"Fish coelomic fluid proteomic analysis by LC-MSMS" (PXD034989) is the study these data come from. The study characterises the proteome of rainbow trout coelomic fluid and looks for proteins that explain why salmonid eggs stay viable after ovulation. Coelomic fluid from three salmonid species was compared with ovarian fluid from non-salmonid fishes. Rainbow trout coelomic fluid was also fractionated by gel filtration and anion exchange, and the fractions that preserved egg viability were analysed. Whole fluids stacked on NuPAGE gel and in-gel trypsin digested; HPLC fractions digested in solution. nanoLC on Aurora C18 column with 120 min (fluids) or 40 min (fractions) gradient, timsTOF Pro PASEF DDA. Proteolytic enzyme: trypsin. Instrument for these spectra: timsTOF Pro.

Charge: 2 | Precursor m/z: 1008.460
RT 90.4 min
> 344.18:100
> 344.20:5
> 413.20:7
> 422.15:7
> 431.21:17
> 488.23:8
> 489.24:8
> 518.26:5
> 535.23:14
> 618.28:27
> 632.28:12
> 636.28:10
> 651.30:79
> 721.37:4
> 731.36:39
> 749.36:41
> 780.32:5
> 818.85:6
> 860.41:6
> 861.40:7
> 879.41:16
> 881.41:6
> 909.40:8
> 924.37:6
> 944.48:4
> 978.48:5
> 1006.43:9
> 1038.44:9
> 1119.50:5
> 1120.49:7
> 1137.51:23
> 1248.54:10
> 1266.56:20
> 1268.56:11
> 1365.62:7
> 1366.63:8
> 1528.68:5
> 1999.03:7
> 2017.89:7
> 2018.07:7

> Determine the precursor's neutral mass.
Evaluating 2 × (m/z − 1.00728) gives 2014.905 Da.

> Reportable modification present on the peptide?
Yes, namely carbamidomethylation on C7.

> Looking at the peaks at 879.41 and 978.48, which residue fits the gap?
The spacing of 99.07 matches valine (V), whose residue mass is 99.07.

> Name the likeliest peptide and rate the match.
EEYLTLC(cam)EVEVYGSPLD - almost certain, 99%

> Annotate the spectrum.
344.18: y3 | 431.21: y4 | 488.23: y5 | 651.30: y6 | 879.41: y8 | 978.48: y9 | 422.15: b3 | 535.23: b4 | 636.28: b5 | 749.36: b6 | 909.40: b7 | 1038.44: b8 | 1137.51: b9 | 1266.56: b10 | 1365.62: b11 | 1528.68: b12 | 413.20: y4-18 | 861.40: y8-18 | 618.28: b5-18 | 731.36: b6-18 | 1119.50: b9-18 | 1248.54: b10-18 | 721.37: a6

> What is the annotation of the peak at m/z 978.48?
m/z 978.48 is y9: the last 9 residues (VEVYGSPLD), charge 1+.

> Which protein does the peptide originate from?
Fucolectin-3-like (LOC113115883, A0A6P6R356, Carassius auratus), residues 302 to 318; number of other genes with the same peptide: 8.

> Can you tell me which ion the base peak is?
m/z 344.18 corresponds to y3, i.e. the last 3 residues (PLD), charge 1+.

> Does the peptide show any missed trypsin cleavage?
There are none.